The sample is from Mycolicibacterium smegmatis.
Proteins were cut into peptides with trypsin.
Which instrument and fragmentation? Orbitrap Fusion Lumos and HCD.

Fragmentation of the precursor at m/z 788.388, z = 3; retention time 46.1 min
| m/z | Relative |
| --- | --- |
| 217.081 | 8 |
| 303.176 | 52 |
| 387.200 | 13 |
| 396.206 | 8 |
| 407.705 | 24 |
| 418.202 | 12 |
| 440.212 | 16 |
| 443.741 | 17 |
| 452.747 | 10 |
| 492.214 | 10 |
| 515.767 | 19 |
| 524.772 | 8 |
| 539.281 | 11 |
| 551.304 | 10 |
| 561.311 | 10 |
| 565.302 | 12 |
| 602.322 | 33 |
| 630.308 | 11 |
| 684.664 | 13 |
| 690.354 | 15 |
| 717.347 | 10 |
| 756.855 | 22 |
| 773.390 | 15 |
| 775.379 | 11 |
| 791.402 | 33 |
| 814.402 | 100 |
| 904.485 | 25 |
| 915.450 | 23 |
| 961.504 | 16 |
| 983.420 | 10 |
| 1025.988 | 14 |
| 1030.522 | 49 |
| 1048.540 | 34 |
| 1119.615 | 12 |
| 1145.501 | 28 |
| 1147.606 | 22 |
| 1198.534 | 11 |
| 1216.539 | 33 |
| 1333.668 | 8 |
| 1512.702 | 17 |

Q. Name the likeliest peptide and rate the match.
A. {"RGFVTETLGSVADDTPDALDQR": "99%"}

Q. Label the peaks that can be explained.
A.
217.081  internal-DT
303.176  y2
387.200  b7-H2O++
396.206  b7++
407.705  y7++
418.202  y3
443.741  b8-H2O++
452.747  b8++
515.767  b10-H2O++
524.772  b10++
561.311  b5
565.302  b11-H2O++
602.322  y5
690.354  b6
717.347  y6
773.390  b7-H2O
775.379  b15++
791.402  b7
814.402  y7
904.485  b8
915.450  y8
961.504  b9
1030.522  b10-H2O
1048.540  b10
1119.615  a11
1145.501  y10
1147.606  b11
1198.534  y11-H2O
1216.539  y11
1333.668  b13

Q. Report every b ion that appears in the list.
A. b5, b6, b7, b8, b9, b10, b11, b13 and b15.

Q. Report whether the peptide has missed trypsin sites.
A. Missed cleavage count: 1; located after R1.

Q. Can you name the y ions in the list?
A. y2, y3, y5, y6, y7, y8, y10 and y11.